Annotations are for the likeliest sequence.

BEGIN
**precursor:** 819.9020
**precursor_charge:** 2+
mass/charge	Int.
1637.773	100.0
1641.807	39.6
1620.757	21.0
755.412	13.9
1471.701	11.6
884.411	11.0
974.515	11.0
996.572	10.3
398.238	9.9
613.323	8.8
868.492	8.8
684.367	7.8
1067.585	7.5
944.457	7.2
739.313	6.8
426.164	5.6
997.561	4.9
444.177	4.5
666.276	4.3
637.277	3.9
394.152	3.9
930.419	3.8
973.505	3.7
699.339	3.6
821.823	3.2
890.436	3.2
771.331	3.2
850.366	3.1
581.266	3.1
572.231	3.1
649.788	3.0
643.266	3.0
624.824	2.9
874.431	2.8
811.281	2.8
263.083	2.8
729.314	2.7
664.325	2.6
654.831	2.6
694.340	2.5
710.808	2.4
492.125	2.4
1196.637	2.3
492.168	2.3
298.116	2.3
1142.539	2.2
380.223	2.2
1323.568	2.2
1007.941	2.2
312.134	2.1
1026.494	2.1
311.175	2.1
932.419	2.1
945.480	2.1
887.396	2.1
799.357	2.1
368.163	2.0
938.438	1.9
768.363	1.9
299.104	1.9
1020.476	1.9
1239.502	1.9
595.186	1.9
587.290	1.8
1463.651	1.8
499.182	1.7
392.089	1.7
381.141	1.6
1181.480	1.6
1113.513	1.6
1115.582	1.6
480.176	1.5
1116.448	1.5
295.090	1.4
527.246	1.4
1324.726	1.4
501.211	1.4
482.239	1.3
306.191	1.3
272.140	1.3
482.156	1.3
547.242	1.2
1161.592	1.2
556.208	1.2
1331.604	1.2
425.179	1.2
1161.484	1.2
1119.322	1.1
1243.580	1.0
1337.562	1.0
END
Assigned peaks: 398.238 y4 | 613.323 y6 | 684.367 y7 | 755.412 y8 | 868.492 y9 | 1067.585 y11 | 444.177 b4 | 572.231 b5 | 643.266 b6 | 771.331 b7 | 884.411 b8 | 1026.494 b10 | 1113.513 b11 | 426.164 b4-H2O | 938.438 b9-NH3
Peptide: NAEEQAQLAASQPGPK, 90%
Modified residues: none; Calculated mass: 1637.8009 Da; Error: -7.0 ppm; Intensity explained: 21%; Protein: Perilipin-4 (PLIN4, Q96Q06); Protein positions: 1167-1182; Protein's organism: Homo sapiens

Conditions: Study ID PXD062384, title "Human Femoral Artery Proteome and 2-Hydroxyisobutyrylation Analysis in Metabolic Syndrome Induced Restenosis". The sample was sourced from Homo sapiens. Enzymatic digestion was performed using trypsin. What were the spectra measured on? timsTOF Pro. Fragments with a clear isotope pattern were recalculated as singly charged ions.